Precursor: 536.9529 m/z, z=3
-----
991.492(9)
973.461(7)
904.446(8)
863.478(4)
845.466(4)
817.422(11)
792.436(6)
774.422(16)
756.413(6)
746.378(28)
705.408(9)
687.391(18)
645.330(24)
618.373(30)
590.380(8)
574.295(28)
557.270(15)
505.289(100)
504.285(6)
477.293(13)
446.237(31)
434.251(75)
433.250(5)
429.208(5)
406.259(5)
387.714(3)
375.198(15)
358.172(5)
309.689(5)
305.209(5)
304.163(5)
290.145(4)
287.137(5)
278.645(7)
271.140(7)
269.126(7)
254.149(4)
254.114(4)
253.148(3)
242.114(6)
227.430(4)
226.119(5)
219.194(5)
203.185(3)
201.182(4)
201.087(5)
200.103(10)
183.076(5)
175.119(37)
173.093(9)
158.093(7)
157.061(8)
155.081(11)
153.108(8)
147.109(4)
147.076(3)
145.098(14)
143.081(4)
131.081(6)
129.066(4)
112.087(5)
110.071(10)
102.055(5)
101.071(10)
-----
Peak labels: imm Q = 101.071; imm E = 102.055; imm R-NH3 = 112.087; internal AA = 143.081; internal AT-CO = 145.098; internal AT-H2O = 155.081; y1-NH3 = 158.093; internal AT = 173.093; y1 = 175.119; internal AE-H2O = 183.076; internal AQ = 200.103; internal AE = 201.087; internal AQA = 271.140; y5-H2O^2 = 278.645; y2-NH3 = 287.137; y2 = 304.163; y3-NH3 = 358.172; y3 = 375.198; a1 = 406.259; y4-NH3 = 429.208; b1 = 434.251; y4 = 446.237; a2 = 477.293; b2 = 505.289; y5-NH3 = 557.270; y5 = 574.295; a3 = 590.380; b3 = 618.373; y6 = 645.330; b4-H2O = 687.391; b4 = 705.408; y7 = 746.378; b5-H2O = 774.422; b5 = 792.436; y8 = 817.422; b6-H2O = 845.466; b6 = 863.478; y9 = 904.446; y10-H2O = 973.461; y10 = 991.492
Interpretation: [iTRAQ8plex]-EALSSATAQAAER
Estimated probability: 99%
PTMs: an iTRAQ 8-plex tag on the N-terminus
Backbone bonds with an ion: 12 of 12
Protein: Vacuolar protein sorting 13 homolog C (VPS13C, A0A452FH58)
Organism: Capra hircus
Order not shown by the fragments: none

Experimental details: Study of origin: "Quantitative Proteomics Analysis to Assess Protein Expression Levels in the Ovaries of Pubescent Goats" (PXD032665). This one is from Capra hircus. The sample: strain: Anhui white goat; material: ovary; itraq mix: prepubertal and pubertal ovaries. The proteins had been digested by trypsin. The experiment used Q Exactive HF as its mass spectrometer.